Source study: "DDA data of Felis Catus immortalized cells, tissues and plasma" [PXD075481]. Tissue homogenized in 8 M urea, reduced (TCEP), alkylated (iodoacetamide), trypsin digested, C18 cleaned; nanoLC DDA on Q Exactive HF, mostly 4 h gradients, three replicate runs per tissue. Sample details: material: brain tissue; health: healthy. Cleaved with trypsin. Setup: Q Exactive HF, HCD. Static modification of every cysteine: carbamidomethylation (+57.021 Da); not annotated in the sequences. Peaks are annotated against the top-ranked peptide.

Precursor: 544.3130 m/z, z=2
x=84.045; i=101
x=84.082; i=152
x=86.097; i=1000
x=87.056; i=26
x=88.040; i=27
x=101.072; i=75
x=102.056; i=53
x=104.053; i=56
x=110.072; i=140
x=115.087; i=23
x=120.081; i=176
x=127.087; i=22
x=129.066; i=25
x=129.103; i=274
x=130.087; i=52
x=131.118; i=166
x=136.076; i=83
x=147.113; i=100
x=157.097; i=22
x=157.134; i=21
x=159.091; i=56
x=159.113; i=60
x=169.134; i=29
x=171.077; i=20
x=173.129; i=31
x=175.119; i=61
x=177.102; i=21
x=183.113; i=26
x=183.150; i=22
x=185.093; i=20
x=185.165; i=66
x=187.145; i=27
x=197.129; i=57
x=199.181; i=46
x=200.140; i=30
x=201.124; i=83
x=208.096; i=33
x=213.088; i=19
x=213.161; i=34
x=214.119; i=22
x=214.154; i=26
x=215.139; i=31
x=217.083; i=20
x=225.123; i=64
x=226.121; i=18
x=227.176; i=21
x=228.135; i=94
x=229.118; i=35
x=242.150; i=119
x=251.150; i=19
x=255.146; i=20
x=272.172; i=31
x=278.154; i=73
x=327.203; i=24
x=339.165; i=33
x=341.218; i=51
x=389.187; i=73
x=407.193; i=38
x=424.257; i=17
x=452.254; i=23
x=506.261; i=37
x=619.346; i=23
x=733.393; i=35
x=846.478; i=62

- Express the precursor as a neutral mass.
  A neutral mass of 1086.611 Da follows from (m/z − 1.00728) × 2.

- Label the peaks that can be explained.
  147.113 = y_1, 278.154 = y_2, 407.193 = y_3, 506.261 = y_4, 619.346 = y_5, 733.393 = y_6, 846.478 = y_7, 242.150 = b_2, 129.103 = y_1-18, 130.087 = y_1-17, 389.187 = y_3-18, 225.123 = b_2-17, 452.254 = b_4-17, 214.154 = a_2, 185.165 = int. LV-28, 200.140 = int. LN-28, 201.124 = int. VE-28, 213.161 = int. LV, 228.135 = int. LN, 229.118 = int. VE, 327.203 = int. NLV, 341.218 = int. LNL, 84.045 = immonium E-18, 84.082 = immonium K-17, 86.097 = immonium L/I, 87.056 = immonium N, 101.072 = immonium Q, 102.056 = immonium E, 104.053 = immonium M

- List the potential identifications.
  LQLNLVEMK [99%]

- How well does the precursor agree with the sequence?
  The calculated m/z comes out at 544.3126, for an error of +0.7 ppm.

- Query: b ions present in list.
  b2.

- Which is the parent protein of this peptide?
  Dimethylargininase (DDAH1, A0ABI7YPM5), residues 112 to 120.

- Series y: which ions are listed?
  y1, y2, y3, y4, y5, y6 and y7.